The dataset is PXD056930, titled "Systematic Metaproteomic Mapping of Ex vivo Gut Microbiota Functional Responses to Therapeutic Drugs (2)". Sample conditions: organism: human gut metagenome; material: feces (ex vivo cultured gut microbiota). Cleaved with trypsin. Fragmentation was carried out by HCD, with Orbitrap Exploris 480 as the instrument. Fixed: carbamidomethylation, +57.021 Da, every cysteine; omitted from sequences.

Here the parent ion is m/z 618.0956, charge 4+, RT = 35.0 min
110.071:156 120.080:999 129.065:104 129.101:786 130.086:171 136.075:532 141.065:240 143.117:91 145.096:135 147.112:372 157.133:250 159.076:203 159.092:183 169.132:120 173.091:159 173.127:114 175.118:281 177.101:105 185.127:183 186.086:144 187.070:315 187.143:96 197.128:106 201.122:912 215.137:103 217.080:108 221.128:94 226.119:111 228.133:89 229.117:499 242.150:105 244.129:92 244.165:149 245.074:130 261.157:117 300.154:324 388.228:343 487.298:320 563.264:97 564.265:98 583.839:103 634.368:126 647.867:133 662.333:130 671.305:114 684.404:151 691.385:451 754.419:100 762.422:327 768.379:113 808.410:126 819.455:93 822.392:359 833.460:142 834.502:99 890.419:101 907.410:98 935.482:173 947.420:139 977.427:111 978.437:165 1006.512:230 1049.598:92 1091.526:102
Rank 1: KIAEEIGKTPVQVNEAAGFVVNR
P(correct): 99%
Modified residues: none
Molecular formula: C109H181N31O34
Error: +5.9 ppm
Explained intensity: 26%
Ion assignments:
mz,ion
175.118,y1
388.228,y3
487.298,y4
634.368,y5
691.385,y6
762.422,y7
833.460,y8
583.839,b11++
647.867,b12++
754.419,b14++
1049.598,b10-H2O
120.080,imm. F
Looks chimeric with: DIALGEEFVNK, 2+, precursor 617.82. Ions: y1 147.112, b2 229.117, y2 261.157, b3 300.154, y7 822.392, y8 935.482, y9 1006.512